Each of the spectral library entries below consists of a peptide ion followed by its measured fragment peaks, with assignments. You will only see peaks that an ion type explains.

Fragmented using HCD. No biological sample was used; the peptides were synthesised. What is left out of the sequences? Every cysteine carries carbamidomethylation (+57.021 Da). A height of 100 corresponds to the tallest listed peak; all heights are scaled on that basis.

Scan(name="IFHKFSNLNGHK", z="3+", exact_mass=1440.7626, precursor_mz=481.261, peaks={110.0714: (10, "imm H"), 120.0807: (16, "imm F"), 129.1022: (35, "y1-H2O"), 130.0861: (8, "y1-NH3"), 147.1127: (19, "y1"), 228.1336: (5, "int NL"), 233.1645: (30, "a2"), 261.1593: (12, "b2"), 266.1606: (6, "y2-H2O"), 285.1332: (7, "int FH"), 394.5437: (17, "y10 3+"), 398.2181: (5, "b3"), 443.5679: (20, "y11 3+"), 455.2360: (12, "y4"), 475.2588: (48, "precursor-H2O 3+"), 522.7822: (11, "y9 2+"), 582.3078: (18, "y10-H2O 2+"), 591.3123: (100, "y10 2+"), 648.3378: (6, "b11 2+"), 648.8340: (8, "b11 2+ isotope"), 655.8470: (9, "y11-H2O 2+"), 664.8467: (42, "y11 2+"), 916.4669: (10, "y8")})
Posterior probability: 99%

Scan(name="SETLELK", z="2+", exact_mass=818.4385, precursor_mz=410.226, peaks={129.1024: (1, "y1-H2O"), 147.1129: (4, "y1"), 189.0870: (42, "a2"), 199.0713: (1, "b2-H2O"), 215.1391: (1, "int TL"), 217.0819: (49, "b2"), 260.1968: (12, "y2"), 293.1840: (2, "y5-H2O 2+"), 300.1194: (2, "b3-H2O"), 302.1899: (2, "y5 2+"), 318.1294: (5, "b3"), 344.1818: (3, "int ETL"), 357.7054: (1, "y6-H2O 2+"), 371.2289: (2, "y3-H2O"), 389.2396: (5, "y3"), 401.2211: (59, "precursor-H2O 2+"), 413.2019: (2, "b4-H2O"), 457.2662: (2, "int TLEL"), 502.3236: (11, "y4"), 542.2461: (3, "b5-H2O"), 560.2554: (1, "b5"), 585.3610: (2, "y5-H2O"), 603.3710: (100, "y5"), 655.3286: (1, "b6-H2O"), 714.4031: (3, "y6-H2O"), 732.4145: (4, "y6")})
Posterior probability: 99%

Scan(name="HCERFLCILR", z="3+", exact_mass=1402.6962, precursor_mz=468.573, peaks={110.0714: (100, "imm H"), 112.0869: (4, "imm R-NH3"), 120.0810: (31, "imm F"), 133.0430: (9, "imm C(cam)"), 158.0929: (7, "y1-NH3"), 175.1190: (37, "y1"), 246.1270: (5, "int LC-CO"), 262.0846: (5, "int CE-CO"), 271.1758: (6, "y2-NH3"), 274.1227: (4, "int LC"), 288.2033: (8, "y2"), 290.0804: (4, "int CE"), 292.1259: (7, "b4 2+"), 298.0974: (8, "b2"), 401.2857: (7, "y3"), 446.1806: (4, "int CER"), 489.2878: (9, "y7 2+"), 502.2147: (9, "b7 2+"), 544.2924: (4, "y4-NH3"), 553.8126: (11, "y8 2+"), 561.3171: (20, "y4"), 566.2087: (6, "b4-NH3"), 633.8257: (56, "y9 2+"), 674.4058: (11, "y5"), 821.4717: (12, "y6"), 960.5422: (4, "y7-NH3")})
Posterior probability: 99%

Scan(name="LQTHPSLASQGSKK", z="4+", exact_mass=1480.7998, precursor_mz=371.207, peaks={110.0715: (14, "imm H"), 129.1024: (28, "y1-H2O"), 147.1129: (11, "y1"), 185.0922: (10, "int PS"), 210.1344: (7, "y4 2+"), 211.1188: (11, "int TH-CO"), 225.1233: (10, "b2-NH3"), 239.1139: (39, "int TH"), 242.1499: (18, "b2"), 265.6496: (14, "y5-NH3 2+"), 298.1765: (7, "int PSL"), 317.6796: (21, "y6 2+"), 323.6688: (9, "b6-H2O 2+"), 334.8576: (43, "y10 3+"), 353.1982: (14, "y7 2+"), 362.2396: (9, "y3"), 366.9514: (12, "precursor-NH3 4+"), 367.2019: (8, "precursor-NH3 4+ isotope"), 369.2140: (9, "int PSLA"), 380.5438: (9, "y11 3+"), 401.2513: (9, "y4-H2O"), 414.2263: (35, "y12 3+"), 419.2612: (90, "y4"), 424.7352: (10, "b8 2+"), 453.2562: (14, "y9 2+"), 456.9125: (8, "y13 3+"), 459.2464: (8, "b9-H2O 2+"), 480.2569: (11, "b4"), 492.7775: (13, "y10-H2O 2+"), 493.2732: (11, "y10-NH3 2+"), 501.7827: (100, "y10 2+"), 530.2930: (27, "y5-NH3"), 547.3195: (20, "y5"), 570.3123: (9, "y11 2+"), 617.3241: (11, "y6-NH3"), 634.3520: (44, "y6"), 647.3149: (23, "b6-NH3"), 664.3422: (11, "b6"), 676.3477: (8, "y13-NH3 2+"), 705.3891: (26, "y7"), 818.4732: (10, "y8"), 905.5042: (9, "y9")})
Posterior probability: 99%